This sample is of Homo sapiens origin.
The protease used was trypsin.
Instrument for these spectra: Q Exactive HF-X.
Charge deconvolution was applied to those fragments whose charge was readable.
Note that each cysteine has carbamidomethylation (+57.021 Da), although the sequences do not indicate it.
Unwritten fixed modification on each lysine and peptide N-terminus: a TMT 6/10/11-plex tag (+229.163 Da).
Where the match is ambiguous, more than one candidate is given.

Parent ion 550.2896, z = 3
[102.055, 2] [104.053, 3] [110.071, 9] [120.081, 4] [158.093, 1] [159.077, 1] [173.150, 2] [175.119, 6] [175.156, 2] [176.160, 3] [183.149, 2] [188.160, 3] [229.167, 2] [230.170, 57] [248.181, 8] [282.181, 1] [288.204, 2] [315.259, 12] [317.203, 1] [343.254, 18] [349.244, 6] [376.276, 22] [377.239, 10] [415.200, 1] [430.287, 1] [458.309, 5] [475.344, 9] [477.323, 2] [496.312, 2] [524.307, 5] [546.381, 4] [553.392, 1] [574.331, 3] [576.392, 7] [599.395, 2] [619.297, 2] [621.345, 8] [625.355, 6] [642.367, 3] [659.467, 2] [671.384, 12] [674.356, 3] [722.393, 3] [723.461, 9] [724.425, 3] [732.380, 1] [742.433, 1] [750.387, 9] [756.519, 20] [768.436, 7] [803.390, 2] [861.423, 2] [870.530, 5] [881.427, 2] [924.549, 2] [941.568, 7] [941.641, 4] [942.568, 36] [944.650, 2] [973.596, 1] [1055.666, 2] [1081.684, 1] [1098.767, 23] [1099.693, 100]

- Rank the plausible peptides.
  LYDEMPPSALQR, probability 0.99

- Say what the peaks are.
  102.06,imm. E
104.05,imm. M
158.09,y1-NH3
175.12,y1
230.17,whole tag
315.26,a1
343.25,b1
574.33,y5
621.35,b3
671.38,y6
722.39,a4
732.38,b4-H2O
750.39,b4
768.44,y7
881.43,b5

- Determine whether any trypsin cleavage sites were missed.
  Zero missed sites.

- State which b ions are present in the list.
  b1, b3, b4 and b5.

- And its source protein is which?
  Plakophilin-3 (PKP3, Q9Y446), residues 538 to 549.

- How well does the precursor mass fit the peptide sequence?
  The theoretical value, m/z 550.2904, yields a relative error of -1.4 ppm.